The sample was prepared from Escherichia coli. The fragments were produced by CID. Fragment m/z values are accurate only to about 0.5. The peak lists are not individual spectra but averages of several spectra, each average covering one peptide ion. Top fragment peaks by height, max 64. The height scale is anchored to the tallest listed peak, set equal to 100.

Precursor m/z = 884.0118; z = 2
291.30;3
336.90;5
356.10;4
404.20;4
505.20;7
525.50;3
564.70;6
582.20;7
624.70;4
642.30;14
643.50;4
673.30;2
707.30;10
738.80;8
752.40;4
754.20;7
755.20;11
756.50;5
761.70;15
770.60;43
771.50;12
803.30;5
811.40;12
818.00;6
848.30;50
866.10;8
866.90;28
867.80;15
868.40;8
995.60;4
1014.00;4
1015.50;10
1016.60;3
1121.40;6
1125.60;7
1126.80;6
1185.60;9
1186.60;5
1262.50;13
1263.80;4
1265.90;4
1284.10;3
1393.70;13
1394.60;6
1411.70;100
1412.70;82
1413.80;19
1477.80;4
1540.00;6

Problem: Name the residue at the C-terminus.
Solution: Lysine (K).

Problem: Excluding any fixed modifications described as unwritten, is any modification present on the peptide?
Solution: No modifications to list.

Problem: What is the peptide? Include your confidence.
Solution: NLKPEGIFLLHTIGSK (confidence 0.99)

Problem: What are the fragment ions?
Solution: 356.10 [b(3)] | 404.20 [y(4)] | 505.20 [y(5)] | 564.70 [y(10)²⁺] | 582.20 [b(5)] | 642.30 [y(6)] | 738.80 [b(13)²⁺] | 752.40 [b(7)] | 755.20 [y(7)] | 770.60 [y(14)²⁺] | 811.40 [b(15)²⁺] | 818.00 [y(15)-H2O²⁺] | 868.40 [y(8)] | 995.60 [b(9)-NH3] | 1015.50 [y(9)] | 1016.60 [y(9) iso1] | 1125.60 [b(10)] | 1185.60 [y(11)] | 1186.60 [y(11) iso1] | 1262.50 [b(11)] | 1393.70 [y(13)-H2O] | 1411.70 [y(13)] | 1412.70 [y(13) iso1]

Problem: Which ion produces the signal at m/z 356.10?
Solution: The signal at m/z 356.10 corresponds to b(3), namely the first 3 residues (NLK), charge 1+.

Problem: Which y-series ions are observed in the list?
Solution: y4, y5, y6, y7, y8, y9, y10, y11, y13 and y14.

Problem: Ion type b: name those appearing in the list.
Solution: b3, b5, b7, b10, b11, b13 and b15.

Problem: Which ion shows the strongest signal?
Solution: m/z 1411.70 is assigned as y(13), that is, the last 13 residues (PEGIFLLHTIGSK), charge 1+.